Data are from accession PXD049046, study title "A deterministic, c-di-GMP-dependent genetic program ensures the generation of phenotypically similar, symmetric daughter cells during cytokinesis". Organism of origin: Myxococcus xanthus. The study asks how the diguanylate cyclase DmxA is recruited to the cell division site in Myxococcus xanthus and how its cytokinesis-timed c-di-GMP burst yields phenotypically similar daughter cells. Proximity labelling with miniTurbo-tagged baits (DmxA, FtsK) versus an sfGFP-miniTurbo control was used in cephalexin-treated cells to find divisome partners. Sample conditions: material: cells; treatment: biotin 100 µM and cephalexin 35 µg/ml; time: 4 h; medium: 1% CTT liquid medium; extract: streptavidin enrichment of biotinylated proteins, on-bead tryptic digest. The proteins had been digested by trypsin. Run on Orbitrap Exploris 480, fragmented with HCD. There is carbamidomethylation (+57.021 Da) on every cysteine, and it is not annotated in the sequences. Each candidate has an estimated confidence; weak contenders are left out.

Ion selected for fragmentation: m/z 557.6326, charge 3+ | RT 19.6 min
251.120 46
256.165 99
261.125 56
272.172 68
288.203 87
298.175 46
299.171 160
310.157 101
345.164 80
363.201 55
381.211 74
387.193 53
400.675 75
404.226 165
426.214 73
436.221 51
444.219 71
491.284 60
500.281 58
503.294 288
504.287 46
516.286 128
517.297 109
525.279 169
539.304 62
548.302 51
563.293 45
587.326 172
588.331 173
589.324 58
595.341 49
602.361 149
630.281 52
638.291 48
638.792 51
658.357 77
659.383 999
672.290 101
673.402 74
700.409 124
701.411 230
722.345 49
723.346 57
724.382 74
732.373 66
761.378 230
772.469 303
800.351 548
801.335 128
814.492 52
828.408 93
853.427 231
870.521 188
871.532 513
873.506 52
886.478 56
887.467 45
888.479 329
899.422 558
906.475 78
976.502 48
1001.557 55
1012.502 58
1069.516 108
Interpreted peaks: y(3) at 404.23; y(4) at 503.29; y(5) at 602.36; y(6) at 659.38; y(7) at 772.47; y(8) at 871.53; b(6) at 672.29; b(7) at 800.35; b(7) 2+ at 400.68; b(8) at 899.42; b(9) at 1012.50; b(10) at 1069.52; y(3)-NH3 at 387.19; internal GVV at 256.17
First choice: DAVRDDQVIGVVTQR 99%
PTMs: none
Calculated monoisotopic mass: 1669.8747 Da
Intensity explained: 46%
Bond coverage: 7 of 14
Precursor neutral mass: 1669.876 Da
Probably co-isolated: LQGLLAGQGVR (2+, m/z 556.33): b(3) at 299.17; y(5) at 516.29; y(6) at 587.33; y(7) at 700.41